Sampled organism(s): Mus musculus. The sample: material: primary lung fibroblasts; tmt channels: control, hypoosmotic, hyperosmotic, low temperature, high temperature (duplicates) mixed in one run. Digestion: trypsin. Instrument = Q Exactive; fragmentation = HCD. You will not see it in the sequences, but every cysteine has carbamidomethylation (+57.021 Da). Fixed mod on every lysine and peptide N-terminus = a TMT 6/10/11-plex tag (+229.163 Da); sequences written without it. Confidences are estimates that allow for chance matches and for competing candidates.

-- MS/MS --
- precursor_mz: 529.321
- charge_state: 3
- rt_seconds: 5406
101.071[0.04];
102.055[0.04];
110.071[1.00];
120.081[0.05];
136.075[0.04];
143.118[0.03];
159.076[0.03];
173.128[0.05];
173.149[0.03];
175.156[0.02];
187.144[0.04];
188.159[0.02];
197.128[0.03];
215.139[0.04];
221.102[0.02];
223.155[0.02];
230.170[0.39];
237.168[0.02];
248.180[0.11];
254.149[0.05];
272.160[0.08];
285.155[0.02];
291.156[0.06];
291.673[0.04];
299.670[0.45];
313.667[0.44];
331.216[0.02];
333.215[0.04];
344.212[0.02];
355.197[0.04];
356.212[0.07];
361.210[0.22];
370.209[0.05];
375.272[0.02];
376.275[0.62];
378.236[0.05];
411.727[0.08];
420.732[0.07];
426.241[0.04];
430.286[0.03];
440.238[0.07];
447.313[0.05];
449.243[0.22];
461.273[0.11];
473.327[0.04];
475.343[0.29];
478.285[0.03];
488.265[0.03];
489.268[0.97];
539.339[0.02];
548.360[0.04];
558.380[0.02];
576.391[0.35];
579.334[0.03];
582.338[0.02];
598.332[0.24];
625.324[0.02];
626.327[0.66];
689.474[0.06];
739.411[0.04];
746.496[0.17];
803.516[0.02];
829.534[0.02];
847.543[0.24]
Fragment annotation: y1 at 376.28, y2 at 475.34, y3 at 576.39, y4 at 689.47, y5 at 746.50, y6 at 847.54, b1 at 361.21, b2 at 489.27, b3 at 626.33, b3++ at 313.67, b4 at 739.41, b4++ at 370.21, b5++ at 420.73, b6++ at 449.24, y3-H2O at 558.38, y6-H2O at 829.53, b5-H2O++ at 411.73, b6-H2O++ at 440.24, a1 at 333.22, a2 at 461.27, a3 at 598.33, int TG at 159.08, int IT-CO at 187.14, int IT-H2O at 197.13, int IT at 215.14, int ITG-H2O at 254.15, int ITG at 272.16, immonium Q at 101.07, immonium H at 110.07, cleaved tag at 230.17
Top hit: MQHITGLTVK, probability 99%
Mods: only the fixed ones; From protein: Prolyl 4-hydroxylase subunit alpha-2 (P4ha2, Q60716); Taxon: Mus musculus